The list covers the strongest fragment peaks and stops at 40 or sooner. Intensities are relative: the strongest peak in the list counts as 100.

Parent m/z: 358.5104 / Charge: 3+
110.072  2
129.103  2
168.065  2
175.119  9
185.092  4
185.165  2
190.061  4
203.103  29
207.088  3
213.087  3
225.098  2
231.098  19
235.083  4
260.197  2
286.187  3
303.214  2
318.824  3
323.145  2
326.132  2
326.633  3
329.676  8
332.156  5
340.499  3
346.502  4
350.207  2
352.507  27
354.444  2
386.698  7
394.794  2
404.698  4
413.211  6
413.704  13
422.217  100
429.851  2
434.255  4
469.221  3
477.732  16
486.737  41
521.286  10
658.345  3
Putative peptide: TEANHSMKR, 99%
PTMs: none
Molecular formula: C42H72N16O15S
Calculated mass: 1072.5084 Da
Error: +0.9 ppm
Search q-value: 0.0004
Protein match: Large ribosomal subunit protein eL24 (MGAL_10B009541, A0A8B6C757)
Residues: 36-44
Taxon: Mytilus galloprovincialis
What each peak is: 110.072 is imm. H, 175.119 is y1, 203.103 is a2, 207.088 is int HS-H2O, 213.087 is b2-H2O, 225.098 is int HS, 231.098 is b2, 286.187 is y2-NH3, 303.214 is y2, 323.145 is int ANH, 329.676 is y5++, 352.507 is prec-H2O+++, 386.698 is y6++, 413.211 is y7-H2O++, 413.704 is y7-NH3++, 422.217 is y7++, 434.255 is y3, 477.732 is y8-H2O++, 486.737 is y8++, 521.286 is y4, 658.345 is y5

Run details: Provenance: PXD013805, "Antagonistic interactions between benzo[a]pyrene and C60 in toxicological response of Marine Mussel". Sample origin: Mytilus galloprovincialis. Sample details: material: digestive gland. Proteins were subjected to digestion with trypsin. Run on LTQ Orbitrap Velos.